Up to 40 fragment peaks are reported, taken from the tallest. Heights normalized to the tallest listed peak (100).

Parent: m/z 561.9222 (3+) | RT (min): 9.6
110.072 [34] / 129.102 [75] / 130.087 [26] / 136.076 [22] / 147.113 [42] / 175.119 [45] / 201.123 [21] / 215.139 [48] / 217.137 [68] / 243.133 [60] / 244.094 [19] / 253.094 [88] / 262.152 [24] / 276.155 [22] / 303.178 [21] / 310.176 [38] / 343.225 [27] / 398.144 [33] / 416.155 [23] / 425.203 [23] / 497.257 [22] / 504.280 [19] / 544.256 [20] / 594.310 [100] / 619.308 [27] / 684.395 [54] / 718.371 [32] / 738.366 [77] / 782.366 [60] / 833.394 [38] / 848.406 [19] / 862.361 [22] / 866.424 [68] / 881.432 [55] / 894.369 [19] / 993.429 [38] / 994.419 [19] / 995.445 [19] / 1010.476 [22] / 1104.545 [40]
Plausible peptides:
#1 MLQDGSGEGAGSPGHAGR (90%)
Formula: C66H106N24O26S; Intensity explained: 32%; Bonds covered: 6 of 17; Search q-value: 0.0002; Species: Apis mellifera; Stretches of unproven order: M1-E8, G9-A10, G11-S12, G14-H15, A16-G17
Assignments:
110.072 [34] immonium H / 129.102 [75] unassigned / 130.087 [26] unassigned / 136.076 [22] unassigned / 147.113 [42] unassigned / 175.119 [45] y1 / 201.123 [21] unassigned / 215.139 [48] unassigned / 217.137 [68] a2 / 243.133 [60] unassigned / 244.094 [19] internal GEG / 253.094 [88] unassigned / 262.152 [24] unassigned / 276.155 [22] unassigned / 303.178 [21] y3 / 310.176 [38] unassigned / 343.225 [27] unassigned / 398.144 [33] unassigned / 416.155 [23] unassigned / 425.203 [23] y10-NH3²⁺ / 497.257 [22] y5 / 504.280 [19] unassigned / 544.256 [20] unassigned / 594.310 [100] y6 / 619.308 [27] unassigned / 684.395 [54] unassigned / 718.371 [32] unassigned / 738.366 [77] y8 / 782.366 [60] unassigned / 833.394 [38] unassigned / 848.406 [19] y10-H2O / 862.361 [22] unassigned / 866.424 [68] y10 / 881.432 [55] unassigned / 894.369 [19] unassigned / 993.429 [38] unassigned / 994.419 [19] unassigned / 995.445 [19] unassigned / 1010.476 [22] unassigned / 1104.545 [40] unassigned

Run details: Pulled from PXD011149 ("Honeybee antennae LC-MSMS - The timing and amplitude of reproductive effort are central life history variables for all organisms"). Sample organism: Apis mellifera. Proteins were digested with trypsin. The instrument was Q Exactive.